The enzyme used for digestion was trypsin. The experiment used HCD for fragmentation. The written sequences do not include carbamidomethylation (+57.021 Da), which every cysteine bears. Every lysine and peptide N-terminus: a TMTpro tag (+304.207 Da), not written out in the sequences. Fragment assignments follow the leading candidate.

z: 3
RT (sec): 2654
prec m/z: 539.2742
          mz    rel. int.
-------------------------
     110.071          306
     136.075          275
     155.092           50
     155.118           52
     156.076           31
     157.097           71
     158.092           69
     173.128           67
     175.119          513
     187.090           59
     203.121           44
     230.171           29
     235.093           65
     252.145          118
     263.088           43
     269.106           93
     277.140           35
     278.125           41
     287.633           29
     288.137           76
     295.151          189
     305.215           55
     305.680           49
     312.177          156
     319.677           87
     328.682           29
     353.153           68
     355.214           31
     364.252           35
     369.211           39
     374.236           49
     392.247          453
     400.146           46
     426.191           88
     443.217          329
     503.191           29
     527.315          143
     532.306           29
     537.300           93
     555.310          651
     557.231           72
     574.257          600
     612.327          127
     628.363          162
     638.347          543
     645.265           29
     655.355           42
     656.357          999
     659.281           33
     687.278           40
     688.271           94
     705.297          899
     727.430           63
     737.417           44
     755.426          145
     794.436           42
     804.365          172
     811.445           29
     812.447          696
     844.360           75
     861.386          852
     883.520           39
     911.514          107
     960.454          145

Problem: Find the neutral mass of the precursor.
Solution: (m/z − 1.00728) × 3 = 1614.801 Da.

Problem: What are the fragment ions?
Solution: 110.071 (immonium H); 136.075 (immonium Y); 157.097 (int. VG); 158.092 (y1-NH3); 175.119 (y1); 235.093 (int. MM-CO); 263.088 (int. MM); 269.106 (int. MH); 287.633 (y4++); 288.137 (int. GVM); 295.151 (y2-NH3); 305.215 (cleaved tag); 312.177 (y2); 353.153 (y5++); 364.252 (a1); 392.247 (b1); 400.146 (int. MMH); 426.191 (y3-NH3); 443.217 (y3); 527.315 (a2); 537.300 (b2-H2O); 555.310 (b2); 557.231 (y4-NH3); 574.257 (y4); 628.363 (a3); 638.347 (b3-H2O); 656.357 (b3); 688.271 (y5-NH3); 705.297 (y5); 727.430 (a4); 737.417 (b4-H2O); 755.426 (b4); 794.436 (b5-H2O); 804.365 (y6); 812.447 (b5); 844.360 (y7-NH3); 861.386 (y7); 883.520 (a6); 911.514 (b6); 960.454 (y8)

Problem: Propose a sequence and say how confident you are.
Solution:
1. SYTVGVMMMHR | 99%

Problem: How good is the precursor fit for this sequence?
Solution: The calculated m/z is 539.2741, so the error is +0.2 ppm.

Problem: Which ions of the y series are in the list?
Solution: y1, y2, y3, y4, y5, y6, y7 and y8.

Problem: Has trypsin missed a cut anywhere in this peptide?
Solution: It has none.